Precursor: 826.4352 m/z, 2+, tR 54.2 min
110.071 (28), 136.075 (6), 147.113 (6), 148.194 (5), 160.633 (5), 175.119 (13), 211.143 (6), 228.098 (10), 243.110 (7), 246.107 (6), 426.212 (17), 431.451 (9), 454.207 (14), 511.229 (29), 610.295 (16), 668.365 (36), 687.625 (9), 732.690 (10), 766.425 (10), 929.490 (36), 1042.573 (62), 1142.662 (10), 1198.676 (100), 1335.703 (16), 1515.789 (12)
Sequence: SSAAHGVLYMSLFIR
Est. probability: 99%
Calculated monoisotopic mass: 1650.8552 Da
Mass error: +0.4 ppm
Share of listed intensity explained: 84%
Bond coverage: 8 of 14
Source protein: Phosphatidylinositol polyphosphate 5-phosphatase type IV (INPP5E, Q9NRR6)
Protein positions: 364-378
Precursor neutral mass: 1650.856 Da
Residues the ladder does not order: S1-A3, M10-I14
Assigned peaks:
110.071 28 immonium H
136.075 6 immonium Y
147.113 6 n/a
148.194 5 n/a
160.633 5 n/a
175.119 13 y1
211.143 6 n/a
228.098 10 b3-H2O
243.110 7 n/a
246.107 6 b3
426.212 17 a5
431.451 9 n/a
454.207 14 b5
511.229 29 b6
610.295 16 b7
668.365 36 y11++
687.625 9 n/a
732.690 10 n/a
766.425 10 y6
929.490 36 y7
1042.573 62 y8
1142.662 10 n/a
1198.676 100 y10
1335.703 16 y11
1515.789 12 n/a

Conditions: Sample organism: Homo sapiens. The spectra were recorded with HCD fragmentation.